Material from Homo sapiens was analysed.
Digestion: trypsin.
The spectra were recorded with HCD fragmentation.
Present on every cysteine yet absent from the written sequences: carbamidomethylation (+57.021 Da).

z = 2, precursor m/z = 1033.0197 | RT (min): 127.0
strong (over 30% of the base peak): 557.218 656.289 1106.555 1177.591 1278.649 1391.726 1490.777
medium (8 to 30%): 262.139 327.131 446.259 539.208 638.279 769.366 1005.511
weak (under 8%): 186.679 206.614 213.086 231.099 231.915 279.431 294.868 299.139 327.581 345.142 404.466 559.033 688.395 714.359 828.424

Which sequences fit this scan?
ETEGGTVLTATTSELEAIN(+0.98)K 0.99

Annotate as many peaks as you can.
1278.65 -> y12, 1391.73 -> y13, 1177.59 -> y11, 1106.56 -> y10, 656.29 -> b7-H2O, 1490.78 -> y14, 557.22 -> b6-H2O, 1005.51 -> y9, 769.37 -> b8-H2O, 262.14 -> y2, 446.26 -> y4, 688.40 -> y6, 213.09 -> b2-H2O, 231.10 -> b2, 345.14 -> TEGG internal